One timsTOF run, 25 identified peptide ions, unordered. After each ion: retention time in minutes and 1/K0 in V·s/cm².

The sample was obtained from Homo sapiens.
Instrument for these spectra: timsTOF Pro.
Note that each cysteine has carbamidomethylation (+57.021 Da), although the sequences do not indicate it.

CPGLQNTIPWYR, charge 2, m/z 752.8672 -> 1/K0 1.010, RT 65.4 min
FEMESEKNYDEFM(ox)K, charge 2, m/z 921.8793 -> 1/K0 1.088, RT 44.2 min
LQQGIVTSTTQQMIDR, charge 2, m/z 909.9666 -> 1/K0 1.114, RT 54.6 min
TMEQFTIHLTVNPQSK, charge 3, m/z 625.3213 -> 1/K0 0.878, RT 60.8 min
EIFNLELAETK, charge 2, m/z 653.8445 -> 1/K0 0.966, RT 68.7 min
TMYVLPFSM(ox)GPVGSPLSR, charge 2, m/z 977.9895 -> 1/K0 1.120, RT 84.5 min
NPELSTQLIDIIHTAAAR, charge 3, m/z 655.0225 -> 1/K0 0.907, RT 84.5 min
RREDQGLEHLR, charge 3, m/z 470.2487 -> 1/K0 0.791, RT 16.4 min
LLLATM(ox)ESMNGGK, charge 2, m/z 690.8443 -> 1/K0 0.973, RT 45.0 min
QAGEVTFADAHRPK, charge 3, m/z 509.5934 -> 1/K0 0.795, RT 25.1 min
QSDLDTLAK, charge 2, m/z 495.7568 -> 1/K0 0.854, RT 31.7 min
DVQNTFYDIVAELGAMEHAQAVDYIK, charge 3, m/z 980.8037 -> 1/K0 1.042, RT 109.2 min
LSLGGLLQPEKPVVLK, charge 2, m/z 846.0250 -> 1/K0 1.172, RT 72.9 min
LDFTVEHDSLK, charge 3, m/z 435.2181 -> 1/K0 0.762, RT 46.7 min
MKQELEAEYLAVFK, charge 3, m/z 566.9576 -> 1/K0 0.860, RT 68.2 min
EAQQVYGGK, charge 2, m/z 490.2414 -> 1/K0 0.805, RT 13.2 min
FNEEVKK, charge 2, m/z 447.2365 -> 1/K0 0.782, RT 7.6 min
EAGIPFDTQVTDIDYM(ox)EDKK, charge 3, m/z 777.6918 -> 1/K0 0.992, RT 64.6 min
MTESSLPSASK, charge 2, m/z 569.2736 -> 1/K0 0.870, RT 27.0 min
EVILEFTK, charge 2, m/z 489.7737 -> 1/K0 0.845, RT 54.9 min
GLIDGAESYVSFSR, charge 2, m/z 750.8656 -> 1/K0 1.022, RT 71.6 min
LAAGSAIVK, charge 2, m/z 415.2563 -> 1/K0 0.768, RT 28.6 min
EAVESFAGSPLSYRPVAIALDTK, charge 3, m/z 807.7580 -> 1/K0 0.957, RT 78.2 min
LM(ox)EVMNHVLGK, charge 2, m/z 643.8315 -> 1/K0 0.948, RT 40.7 min
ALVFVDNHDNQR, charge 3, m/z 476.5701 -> 1/K0 0.808, RT 35.0 min